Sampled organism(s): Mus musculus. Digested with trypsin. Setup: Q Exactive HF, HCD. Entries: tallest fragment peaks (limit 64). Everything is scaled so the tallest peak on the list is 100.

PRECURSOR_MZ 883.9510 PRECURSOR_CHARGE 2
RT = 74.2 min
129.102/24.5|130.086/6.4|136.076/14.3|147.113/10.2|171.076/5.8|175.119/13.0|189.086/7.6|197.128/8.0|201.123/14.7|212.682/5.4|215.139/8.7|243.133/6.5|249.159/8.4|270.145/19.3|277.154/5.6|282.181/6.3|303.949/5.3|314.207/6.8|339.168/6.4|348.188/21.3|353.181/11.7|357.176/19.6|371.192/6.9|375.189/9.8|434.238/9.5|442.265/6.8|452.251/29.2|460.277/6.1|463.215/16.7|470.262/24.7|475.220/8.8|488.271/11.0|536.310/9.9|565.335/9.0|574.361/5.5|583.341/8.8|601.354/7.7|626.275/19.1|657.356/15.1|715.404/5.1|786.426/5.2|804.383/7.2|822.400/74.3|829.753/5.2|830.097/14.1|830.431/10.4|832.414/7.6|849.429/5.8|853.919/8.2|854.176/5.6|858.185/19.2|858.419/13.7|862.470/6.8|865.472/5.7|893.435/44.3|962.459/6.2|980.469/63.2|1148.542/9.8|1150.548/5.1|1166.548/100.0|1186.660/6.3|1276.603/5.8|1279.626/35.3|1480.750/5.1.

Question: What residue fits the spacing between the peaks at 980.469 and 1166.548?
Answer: The distance between the peaks is 186.079, which fits the residue mass of tryptophan (W), 186.079.

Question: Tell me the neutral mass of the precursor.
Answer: The expression (m/z − 1.00728) × 2 evaluates to 1765.887 Da.

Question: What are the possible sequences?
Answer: STVSLIWSAPVYDGGSK - 0.99

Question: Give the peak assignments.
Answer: y11 1166.548 | y8 822.400 | y10 980.469 | y9 893.435 | y12 1279.626 | b5-H2O 470.262 | y1-H2O 129.102 | y4 348.188 | b4-H2O 357.176 | b3-H2O 270.145 | y6 626.275 | y5 463.215 | int. TV 201.123 | imm. Y 136.076 | b5 488.271 | y1 147.113 | b4 375.189 | y11-H2O 1148.542 | int. PVYD 475.220 | b6-H2O 583.341 | int. PV 197.128 | b6 601.354 | b2 189.086 | y8-H2O 804.383 | int. SLI 314.207 | y1-NH3 130.086 | y10-H2O 962.459 | a5 460.277 | b2-H2O 171.076

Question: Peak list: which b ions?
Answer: b2, b4, b5 and b6.

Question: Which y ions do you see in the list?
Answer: y1, y4, y5, y6, y8, y9, y10, y11 and y12.

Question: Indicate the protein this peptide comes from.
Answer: Titin (Ttn, A2ASS6), residues 30742 to 30758.

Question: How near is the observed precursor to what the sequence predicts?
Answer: -0.7 ppm, based on a calculated m/z of 883.9516.